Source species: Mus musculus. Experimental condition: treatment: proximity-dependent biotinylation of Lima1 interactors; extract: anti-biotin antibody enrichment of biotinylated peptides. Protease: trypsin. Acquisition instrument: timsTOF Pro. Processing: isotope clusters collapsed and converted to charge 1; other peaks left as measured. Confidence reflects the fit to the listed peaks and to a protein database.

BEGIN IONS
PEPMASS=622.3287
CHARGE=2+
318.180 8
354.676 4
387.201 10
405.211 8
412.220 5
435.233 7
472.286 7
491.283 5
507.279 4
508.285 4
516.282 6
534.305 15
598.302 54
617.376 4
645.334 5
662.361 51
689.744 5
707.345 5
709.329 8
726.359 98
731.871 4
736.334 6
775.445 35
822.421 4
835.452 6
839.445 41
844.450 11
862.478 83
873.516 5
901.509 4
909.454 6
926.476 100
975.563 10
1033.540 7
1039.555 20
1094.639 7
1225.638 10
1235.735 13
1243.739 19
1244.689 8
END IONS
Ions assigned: {"435.233": "y3 +M[+15.9949]IR", "598.302": "y4 +Y", "726.359": "y5 +Q", "839.445": "y6 +L", "926.476": "y7 +S", "1039.555": "y8 +L", "318.180": "b3 +GFL", "405.211": "b4 +S", "534.305": "y4-CH4SO", "662.361": "y5-CH4SO", "709.329": "y5-NH3", "775.445": "y6-CH4SO", "822.421": "y6-NH3", "862.478": "y7-CH4SO", "909.454": "y7-NH3", "975.563": "y8-CH4SO", "387.201": "b4-H2O"}
Sequences that fit:
1. GFLSLQYM[+15.9949]IR - 0.99
Modified residues: oxidation on M8
Calculated mass: 1242.6431 Da
Intensity explained: 78%
Source protein: Cell cycle checkpoint protein RAD1 (Rad1, Q9QWZ1)
Position in protein: 249-258
Organism: Mus musculus
Residues the ladder does not order: G1-F2, M8-R10